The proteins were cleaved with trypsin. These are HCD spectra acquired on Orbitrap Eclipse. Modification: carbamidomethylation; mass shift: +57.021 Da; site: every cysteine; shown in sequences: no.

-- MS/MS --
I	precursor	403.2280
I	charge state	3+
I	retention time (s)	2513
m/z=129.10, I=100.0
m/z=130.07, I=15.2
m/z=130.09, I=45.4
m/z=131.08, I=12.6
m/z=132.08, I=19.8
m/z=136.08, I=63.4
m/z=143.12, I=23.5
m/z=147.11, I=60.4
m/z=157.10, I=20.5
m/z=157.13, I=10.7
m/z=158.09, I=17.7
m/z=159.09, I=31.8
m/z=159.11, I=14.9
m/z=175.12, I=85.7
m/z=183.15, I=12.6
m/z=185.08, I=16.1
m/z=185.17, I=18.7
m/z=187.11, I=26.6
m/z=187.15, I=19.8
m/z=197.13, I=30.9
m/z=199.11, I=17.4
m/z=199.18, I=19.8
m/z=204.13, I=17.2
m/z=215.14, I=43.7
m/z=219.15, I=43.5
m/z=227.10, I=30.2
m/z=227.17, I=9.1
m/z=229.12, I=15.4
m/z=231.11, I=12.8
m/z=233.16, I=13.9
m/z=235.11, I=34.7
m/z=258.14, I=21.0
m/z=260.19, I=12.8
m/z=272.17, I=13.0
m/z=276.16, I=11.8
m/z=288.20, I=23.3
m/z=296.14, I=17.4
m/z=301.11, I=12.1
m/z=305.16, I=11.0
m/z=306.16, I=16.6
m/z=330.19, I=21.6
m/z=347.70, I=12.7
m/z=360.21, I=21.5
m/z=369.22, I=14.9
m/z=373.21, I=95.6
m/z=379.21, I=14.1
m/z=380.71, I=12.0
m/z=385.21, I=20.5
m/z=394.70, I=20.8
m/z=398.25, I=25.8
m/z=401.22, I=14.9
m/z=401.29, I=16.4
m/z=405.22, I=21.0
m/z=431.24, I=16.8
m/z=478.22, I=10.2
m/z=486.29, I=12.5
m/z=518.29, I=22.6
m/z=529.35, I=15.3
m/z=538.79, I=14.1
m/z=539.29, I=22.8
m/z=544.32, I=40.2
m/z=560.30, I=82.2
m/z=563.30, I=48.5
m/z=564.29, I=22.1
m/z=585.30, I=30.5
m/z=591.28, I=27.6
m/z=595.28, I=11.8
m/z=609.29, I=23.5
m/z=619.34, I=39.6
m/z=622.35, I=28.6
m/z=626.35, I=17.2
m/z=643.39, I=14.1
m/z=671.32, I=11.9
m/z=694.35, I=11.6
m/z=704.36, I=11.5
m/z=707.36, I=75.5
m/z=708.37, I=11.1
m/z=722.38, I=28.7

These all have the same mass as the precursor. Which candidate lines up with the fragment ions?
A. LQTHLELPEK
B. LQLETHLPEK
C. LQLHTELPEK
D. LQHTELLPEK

D - LQHTELLPEK.

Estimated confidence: firm, 99%
Interpreted peaks: {"129.10": "y1-H2O", "130.09": "y1-NH3", "147.11": "y1", "187.11": "y3++", "258.14": "y2-H2O", "276.16": "y2", "305.16": "b5++", "373.21": "y3", "379.21": "b3", "486.29": "y4", "538.79": "y9-H2O++", "539.29": "y9-NH3++", "591.28": "b5-H2O", "609.29": "b5", "704.36": "b6-H2O", "722.38": "b6"}